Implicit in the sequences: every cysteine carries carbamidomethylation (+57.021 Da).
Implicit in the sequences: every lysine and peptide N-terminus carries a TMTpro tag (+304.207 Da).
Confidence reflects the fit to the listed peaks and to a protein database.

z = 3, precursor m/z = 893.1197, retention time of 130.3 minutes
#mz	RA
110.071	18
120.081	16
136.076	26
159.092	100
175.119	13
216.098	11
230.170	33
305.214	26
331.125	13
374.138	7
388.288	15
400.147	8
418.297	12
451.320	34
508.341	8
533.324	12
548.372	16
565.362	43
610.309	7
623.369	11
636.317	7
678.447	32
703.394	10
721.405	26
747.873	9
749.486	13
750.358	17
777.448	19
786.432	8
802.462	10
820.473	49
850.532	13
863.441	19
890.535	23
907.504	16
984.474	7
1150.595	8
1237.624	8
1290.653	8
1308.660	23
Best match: ESDNIWISYSENIATLQFSR
Certainty: 0.60
Identified fragments: 120.081 [immonium F] | 136.076 [immonium Y] | 159.092 [immonium W] | 175.119 [y1] | 305.214 [tag ion] | 331.125 [SEN internal] | 636.317 [b3] | 750.358 [b4] | 863.441 [b5]

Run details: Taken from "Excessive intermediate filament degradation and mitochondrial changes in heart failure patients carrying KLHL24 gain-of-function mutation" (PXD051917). This one is from Homo sapiens. Digested with trypsin. Recorded with HCD fragmentation (instrument: Orbitrap Exploris 480).